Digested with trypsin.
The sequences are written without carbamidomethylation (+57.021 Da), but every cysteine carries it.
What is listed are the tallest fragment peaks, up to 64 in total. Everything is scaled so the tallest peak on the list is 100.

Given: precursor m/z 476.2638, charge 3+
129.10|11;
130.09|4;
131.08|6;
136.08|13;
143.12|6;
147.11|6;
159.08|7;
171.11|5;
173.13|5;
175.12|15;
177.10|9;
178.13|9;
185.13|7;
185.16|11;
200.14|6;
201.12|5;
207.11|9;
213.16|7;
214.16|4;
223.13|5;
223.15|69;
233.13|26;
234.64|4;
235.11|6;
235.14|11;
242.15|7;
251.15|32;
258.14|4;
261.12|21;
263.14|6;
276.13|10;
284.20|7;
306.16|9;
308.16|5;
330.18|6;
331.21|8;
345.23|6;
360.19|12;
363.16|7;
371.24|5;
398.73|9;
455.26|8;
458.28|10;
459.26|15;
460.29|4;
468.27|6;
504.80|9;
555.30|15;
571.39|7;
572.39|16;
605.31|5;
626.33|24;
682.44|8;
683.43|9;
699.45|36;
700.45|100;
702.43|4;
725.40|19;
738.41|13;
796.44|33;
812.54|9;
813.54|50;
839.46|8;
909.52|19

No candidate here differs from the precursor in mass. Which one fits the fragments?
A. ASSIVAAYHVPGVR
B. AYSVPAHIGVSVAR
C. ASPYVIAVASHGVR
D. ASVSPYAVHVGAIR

Chosen: C (ASPYVIAVASHGVR). Matched b and y fragment ions: 3 for A, 5 for B, 13 for C and 3 for D.

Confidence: confident
Assignments:
175.12  y1
331.21  y3
468.27  y4
234.64  y4 2+
555.30  y5
626.33  y6
725.40  y7
796.44  y8
398.73  y8 2+
909.52  y9
455.26  y9 2+
504.80  y10 2+
159.08  b2
131.08  a2
242.15  internal AVA
258.14  internal VAS
284.20  internal VIA
360.19  internal PYV
136.08  imm Y
Probably mixed in: HIQLIGLR, 2+, precursor 475.30. Ions: b2 251.15, y3 345.23, y5 571.39, y6 699.45, y7 812.54